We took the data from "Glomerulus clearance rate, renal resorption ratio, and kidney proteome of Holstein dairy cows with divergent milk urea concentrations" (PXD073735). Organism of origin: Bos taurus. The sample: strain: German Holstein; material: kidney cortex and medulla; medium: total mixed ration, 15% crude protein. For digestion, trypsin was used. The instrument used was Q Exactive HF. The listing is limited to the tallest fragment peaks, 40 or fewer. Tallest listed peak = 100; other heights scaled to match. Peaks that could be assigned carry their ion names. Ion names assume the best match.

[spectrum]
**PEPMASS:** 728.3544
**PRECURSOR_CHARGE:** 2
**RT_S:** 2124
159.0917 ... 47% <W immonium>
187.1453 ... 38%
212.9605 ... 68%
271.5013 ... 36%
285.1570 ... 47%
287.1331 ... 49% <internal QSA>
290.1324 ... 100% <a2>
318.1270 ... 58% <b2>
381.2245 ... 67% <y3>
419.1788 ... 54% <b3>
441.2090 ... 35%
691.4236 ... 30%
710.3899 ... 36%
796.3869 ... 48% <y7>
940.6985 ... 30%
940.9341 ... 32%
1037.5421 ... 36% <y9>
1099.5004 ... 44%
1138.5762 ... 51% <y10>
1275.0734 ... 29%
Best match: WMTIQSAEQPHK 90%
Mods: none
Elemental formula: C64H98N18O19S
Error: -2.3 ppm
Intensity explained: 55%
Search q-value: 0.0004
Organism: Bos taurus
Neutral mass: 1454.694 Da